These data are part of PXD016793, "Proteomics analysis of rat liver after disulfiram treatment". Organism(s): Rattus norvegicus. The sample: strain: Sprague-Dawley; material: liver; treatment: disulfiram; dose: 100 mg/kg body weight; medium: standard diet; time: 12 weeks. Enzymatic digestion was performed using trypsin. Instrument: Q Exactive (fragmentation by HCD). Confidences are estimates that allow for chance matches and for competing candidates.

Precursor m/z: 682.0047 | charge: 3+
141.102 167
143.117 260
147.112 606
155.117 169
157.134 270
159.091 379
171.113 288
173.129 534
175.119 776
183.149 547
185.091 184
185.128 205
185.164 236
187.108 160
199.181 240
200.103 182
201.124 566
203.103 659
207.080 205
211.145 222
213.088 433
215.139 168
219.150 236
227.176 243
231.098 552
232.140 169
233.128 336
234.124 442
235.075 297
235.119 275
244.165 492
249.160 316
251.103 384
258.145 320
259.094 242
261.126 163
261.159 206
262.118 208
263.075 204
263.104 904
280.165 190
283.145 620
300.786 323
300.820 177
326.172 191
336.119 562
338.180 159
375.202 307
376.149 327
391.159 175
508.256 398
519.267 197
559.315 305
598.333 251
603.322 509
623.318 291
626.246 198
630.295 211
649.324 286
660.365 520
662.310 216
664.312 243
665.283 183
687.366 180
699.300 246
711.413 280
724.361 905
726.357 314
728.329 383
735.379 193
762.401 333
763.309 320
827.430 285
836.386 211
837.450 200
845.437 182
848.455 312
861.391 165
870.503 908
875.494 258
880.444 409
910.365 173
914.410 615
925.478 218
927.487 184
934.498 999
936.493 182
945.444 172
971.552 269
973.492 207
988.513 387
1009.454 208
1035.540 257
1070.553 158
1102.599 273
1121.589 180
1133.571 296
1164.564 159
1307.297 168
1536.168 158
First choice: M[Oxidation]SLDYHFVTPLTSM[Oxidation]TIR
Conf.: 90%
Modifications: oxidation on M1 and oxidation on M14
Species: Rattus norvegicus
Measured neutral mass: 2042.992 Da
Order taken from the database: M1-S2, L3-Y5, S13-I16
Fragment ions:
175.12 y1
207.08 a2
235.08 b2
519.27 y4-NH3
623.32 y5
626.25 b5
660.37 y6-CH4SO
724.36 y6
763.31 b6
837.45 y7
870.50 y8-CH4SO
910.37 b7
934.50 y8
945.44 b8-CH4SO
971.55 y9-CH4SO
1009.45 b8
1035.54 y9